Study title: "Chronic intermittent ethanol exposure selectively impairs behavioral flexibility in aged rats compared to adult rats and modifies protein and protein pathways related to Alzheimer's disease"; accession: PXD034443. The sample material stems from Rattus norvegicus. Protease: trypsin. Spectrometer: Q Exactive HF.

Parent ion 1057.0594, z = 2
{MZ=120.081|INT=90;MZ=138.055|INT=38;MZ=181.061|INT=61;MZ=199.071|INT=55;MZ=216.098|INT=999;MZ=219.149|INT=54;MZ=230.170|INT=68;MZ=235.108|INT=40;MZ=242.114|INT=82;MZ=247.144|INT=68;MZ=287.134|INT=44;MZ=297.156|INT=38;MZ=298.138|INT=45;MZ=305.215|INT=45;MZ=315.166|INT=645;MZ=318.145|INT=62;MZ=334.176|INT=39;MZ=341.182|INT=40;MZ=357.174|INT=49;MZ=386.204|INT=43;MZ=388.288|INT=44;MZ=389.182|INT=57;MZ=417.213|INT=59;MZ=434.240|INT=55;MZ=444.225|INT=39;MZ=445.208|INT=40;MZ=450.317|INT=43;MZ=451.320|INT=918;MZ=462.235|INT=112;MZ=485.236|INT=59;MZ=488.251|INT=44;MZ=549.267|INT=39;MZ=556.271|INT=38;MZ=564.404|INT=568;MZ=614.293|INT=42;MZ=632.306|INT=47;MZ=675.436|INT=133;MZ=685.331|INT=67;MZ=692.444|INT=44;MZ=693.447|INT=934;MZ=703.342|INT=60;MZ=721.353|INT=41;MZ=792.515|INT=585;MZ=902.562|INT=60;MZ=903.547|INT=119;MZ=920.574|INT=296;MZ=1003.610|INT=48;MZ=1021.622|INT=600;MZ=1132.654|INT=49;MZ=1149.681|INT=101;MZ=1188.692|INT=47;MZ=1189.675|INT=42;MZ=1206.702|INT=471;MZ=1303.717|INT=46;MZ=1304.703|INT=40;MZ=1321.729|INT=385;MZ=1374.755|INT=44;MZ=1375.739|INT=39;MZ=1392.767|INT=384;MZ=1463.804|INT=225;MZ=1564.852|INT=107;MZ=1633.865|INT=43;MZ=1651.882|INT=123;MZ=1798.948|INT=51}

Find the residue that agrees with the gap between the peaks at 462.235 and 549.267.
gap=87.032; residue=serine (S); residue mass=87.032

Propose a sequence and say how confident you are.
SQVFSTAADGQTQVEIK[TMTpro] [very strong, 99%]

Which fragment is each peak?
b2 216.10; y3 693.45; y1 451.32; b3 315.17; y6 1021.62; y4 792.52; y2 564.40; y8 1206.70; y9 1321.73; y10 1392.77; y5 920.57; y11 1463.80; y3-H2O 675.44; y13 1651.88; y5-NH3 903.55; b4 462.24; y12 1564.85; y7 1149.68; F immonium 120.08; int VF 247.14; y5-H2O 902.56; b7-H2O 703.34; b2-NH3 199.07; a4 434.24; int VF-CO 219.15; y14 1798.95; y7-NH3 1132.65; int QVE 357.17; y6-H2O 1003.61; y8-H2O 1188.69; b6-H2O 632.31; y9-H2O 1303.72; cleaved tag 305.22; b3-NH3 298.14; int GQT 287.13; y10-H2O 1374.76; y13-H2O 1633.87; y8-NH3 1189.68; b7 721.35; y9-NH3 1304.70; int FS 235.11; b4-NH3 445.21; b4-H2O 444.23; b5 549.27; int VFS 334.18; y10-NH3 1375.74; b3-H2O 297.16

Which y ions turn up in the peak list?
y1, y2, y3, y4, y5, y6, y7, y8, y9, y10, y11, y12, y13 and y14.